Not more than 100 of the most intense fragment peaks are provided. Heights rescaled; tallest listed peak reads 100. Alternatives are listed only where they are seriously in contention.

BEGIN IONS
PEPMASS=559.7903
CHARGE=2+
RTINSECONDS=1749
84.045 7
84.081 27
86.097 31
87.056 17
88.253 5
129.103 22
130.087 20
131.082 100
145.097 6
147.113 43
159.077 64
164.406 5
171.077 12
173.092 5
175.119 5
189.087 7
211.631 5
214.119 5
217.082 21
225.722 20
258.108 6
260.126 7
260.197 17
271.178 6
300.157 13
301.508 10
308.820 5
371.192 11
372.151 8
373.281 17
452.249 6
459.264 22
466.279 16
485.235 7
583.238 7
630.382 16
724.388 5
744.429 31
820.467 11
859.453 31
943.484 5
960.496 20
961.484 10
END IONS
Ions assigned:
84.045	immonium E-H2O
84.081	immonium K-NH3
86.097	immonium L/I
87.056	immonium N
129.103	y(1)-H2O
130.087	y(1)-NH3
131.082	a(2)
145.097	int(AT-CO)
147.113	y(1)
159.077	b(2)
173.092	int(AT)
189.087	int(TD-CO)
217.082	int(TD)
258.108	int(AGE)
260.126	b(3)
260.197	y(2)
300.157	int(GEL)
371.192	int(AGEL)
372.151	int(NAGE)
373.281	y(3)
630.382	y(6)
744.429	y(7)
859.453	y(8)
960.496	y(9)
Proposed sequence: SATDNAGELIK (confidence 0.99)
Modifications: none; Calculated mass: 1117.5615 Da; Bond coverage: 7 of 10; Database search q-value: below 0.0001; Protein: ATP synthase gamma chain (atpG, A0ABY6IES3); Location: 258-268; Taxon: Streptomyces peucetius; Precursor neutral mass: 1117.566 Da

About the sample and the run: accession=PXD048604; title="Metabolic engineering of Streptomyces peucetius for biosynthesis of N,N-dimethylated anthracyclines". Organism: Streptomyces peucetius subsp. caesius. Protease: trypsin. Data were collected with HCD fragmentation on Q Exactive HF.